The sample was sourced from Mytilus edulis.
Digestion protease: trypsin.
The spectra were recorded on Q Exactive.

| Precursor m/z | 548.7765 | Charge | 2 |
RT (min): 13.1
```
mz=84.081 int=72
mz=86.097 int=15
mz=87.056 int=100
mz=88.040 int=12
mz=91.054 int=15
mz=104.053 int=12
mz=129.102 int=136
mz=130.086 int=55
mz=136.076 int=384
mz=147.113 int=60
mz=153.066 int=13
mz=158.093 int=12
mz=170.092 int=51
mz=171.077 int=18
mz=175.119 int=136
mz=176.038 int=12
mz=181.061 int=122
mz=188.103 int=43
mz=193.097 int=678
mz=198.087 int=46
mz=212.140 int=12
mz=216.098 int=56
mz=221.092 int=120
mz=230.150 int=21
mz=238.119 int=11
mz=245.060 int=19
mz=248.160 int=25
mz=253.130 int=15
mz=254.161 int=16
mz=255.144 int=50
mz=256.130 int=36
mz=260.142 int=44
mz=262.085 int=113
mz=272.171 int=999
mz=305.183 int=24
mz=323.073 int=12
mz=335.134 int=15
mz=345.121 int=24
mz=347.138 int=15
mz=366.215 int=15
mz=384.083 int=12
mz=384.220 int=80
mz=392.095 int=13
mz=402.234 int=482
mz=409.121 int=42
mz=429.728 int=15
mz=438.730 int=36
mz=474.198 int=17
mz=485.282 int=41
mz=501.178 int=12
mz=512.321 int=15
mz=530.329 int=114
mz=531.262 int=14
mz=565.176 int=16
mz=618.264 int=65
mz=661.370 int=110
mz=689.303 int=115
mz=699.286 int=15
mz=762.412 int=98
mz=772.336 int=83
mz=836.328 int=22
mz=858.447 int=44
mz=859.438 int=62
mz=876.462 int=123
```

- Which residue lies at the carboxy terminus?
  Lysine [K].

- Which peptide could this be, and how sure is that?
  GYNTMKPGTK (99%)

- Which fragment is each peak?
  193.097: a(2); 402.234: y(4); 136.076: immonium Y; 129.102: y(1)-H2O; 876.462: y(8); 221.092: b(2); 530.329: y(5); 661.370: y(6); 87.056: immonium N; 762.412: y(7); 384.220: y(4)-H2O; 84.081: immonium K-NH3; 859.438: y(8)-NH3; 147.113: y(1); 216.098: int(NT); 130.086: y(1)-NH3; 198.087: int(NT-H2O); 260.142: int(MK); 858.447: y(8)-H2O; 188.103: int(NT-CO); 438.730: y(8)++; 256.130: int(PGT); 248.160: y(2); 305.183: y(3); 230.150: y(2)-H2O; 335.134: b(3); 347.138: int(NTM); 512.321: y(5)-H2O; 429.728: y(8)-H2O++; 104.053: immonium M; 238.119: int(PGT-H2O)

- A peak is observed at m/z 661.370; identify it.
  Ion: y(6). m/z: 661.370. Corresponds to the last 6 residues (MKPGTK), charge 1+.